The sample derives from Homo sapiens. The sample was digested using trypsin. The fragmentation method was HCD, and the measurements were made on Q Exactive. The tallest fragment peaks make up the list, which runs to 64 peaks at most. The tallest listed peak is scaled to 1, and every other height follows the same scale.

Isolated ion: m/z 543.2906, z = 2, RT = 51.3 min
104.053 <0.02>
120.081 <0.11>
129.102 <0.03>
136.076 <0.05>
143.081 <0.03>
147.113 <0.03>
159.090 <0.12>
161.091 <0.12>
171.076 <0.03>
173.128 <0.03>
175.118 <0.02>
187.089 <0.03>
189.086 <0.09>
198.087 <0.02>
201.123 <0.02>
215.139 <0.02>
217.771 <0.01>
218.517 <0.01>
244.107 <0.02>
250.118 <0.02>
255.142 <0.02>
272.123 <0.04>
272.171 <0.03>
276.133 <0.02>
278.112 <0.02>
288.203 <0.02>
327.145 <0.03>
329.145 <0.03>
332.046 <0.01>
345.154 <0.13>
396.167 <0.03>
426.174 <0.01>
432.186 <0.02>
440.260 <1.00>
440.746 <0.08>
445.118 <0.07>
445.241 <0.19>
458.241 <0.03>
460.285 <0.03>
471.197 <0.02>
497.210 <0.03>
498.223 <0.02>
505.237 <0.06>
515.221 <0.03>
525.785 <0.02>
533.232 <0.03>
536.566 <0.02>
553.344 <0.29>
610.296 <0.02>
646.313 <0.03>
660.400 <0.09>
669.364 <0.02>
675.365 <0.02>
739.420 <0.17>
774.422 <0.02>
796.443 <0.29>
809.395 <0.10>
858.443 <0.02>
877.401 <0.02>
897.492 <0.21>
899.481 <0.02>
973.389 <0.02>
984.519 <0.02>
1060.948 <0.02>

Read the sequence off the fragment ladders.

A neutral mass of 1084.567 Da follows from the precursor at m/z 543.2906 with charge 2+.

The y series is read from the C-terminus and starts from water plus a proton (19.018):
y1 175.118: +156.100 = R
y2 272.171: +97.053 = P
y4 440.260: +168.089 = a gap (could be A + P, in either order)
y5 553.344: +113.084 = L/I
y6 739.420: +186.076 = W
y7 796.443: +57.023 = G
y8 897.492: +101.049 = T
y9 984.519: +87.027 = S
What remains between the final y ion and the whole peptide (MH+)? 101.05 = T

Start at 1.007 (a proton) and follow the b series from the N-terminus:
b2 189.086: +188.079 = a gap (could be G + M, or S + T, in either order)
b? 533.232: +344.146 = a gap that this step does not resolve
b? 646.313: +113.081 = L/I

Combined: TSTGWL[gap 168.089]PR. These steps give only the mass of each gap. Any L could be I.

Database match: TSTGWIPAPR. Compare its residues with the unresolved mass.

Gap 168.089 -> PA (168.090)
The peptide's calculated mass is 1084.567 Da.

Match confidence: 99%
Assigned peaks:
440.260: y4
796.443: y7
553.344: y5
897.492: y8
739.420: y6
345.154: internal TGW
159.090: immonium W
161.091: a2
189.086: b2
505.237: a5
272.123: b3-H2O
515.221: b5-H2O
272.171: y2
329.145: b4-H2O
327.145: internal TGW-H2O
171.076: b2-H2O
458.241: internal TGWI
646.313: b6
533.232: b5
432.186: internal STGW
175.118: y1
255.142: y2-NH3
984.519: y9
244.107: internal GW